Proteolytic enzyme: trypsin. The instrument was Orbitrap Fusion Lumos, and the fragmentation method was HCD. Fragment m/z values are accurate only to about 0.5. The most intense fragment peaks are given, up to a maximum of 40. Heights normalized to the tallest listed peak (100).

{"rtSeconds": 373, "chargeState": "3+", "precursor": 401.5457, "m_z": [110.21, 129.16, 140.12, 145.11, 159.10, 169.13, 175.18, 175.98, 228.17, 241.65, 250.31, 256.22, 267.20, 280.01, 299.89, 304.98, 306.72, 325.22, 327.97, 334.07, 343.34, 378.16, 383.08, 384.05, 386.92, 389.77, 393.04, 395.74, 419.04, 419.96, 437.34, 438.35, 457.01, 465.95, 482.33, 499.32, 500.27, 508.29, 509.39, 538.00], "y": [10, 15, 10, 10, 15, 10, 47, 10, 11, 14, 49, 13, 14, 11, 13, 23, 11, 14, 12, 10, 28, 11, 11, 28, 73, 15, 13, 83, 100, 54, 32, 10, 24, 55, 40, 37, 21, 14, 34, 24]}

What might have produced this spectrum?
QGSGTSSVPARR - almost certain

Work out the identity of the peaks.
175.18 is y1, 250.31 is y4++, 299.89 is y5++, 343.34 is y6++, 386.92 is y7++, 395.74 is precursor-H2O+++, 437.34 is y8++, 465.95 is y9++, 499.32 is y4, 509.39 is y10++, 538.00 is y11++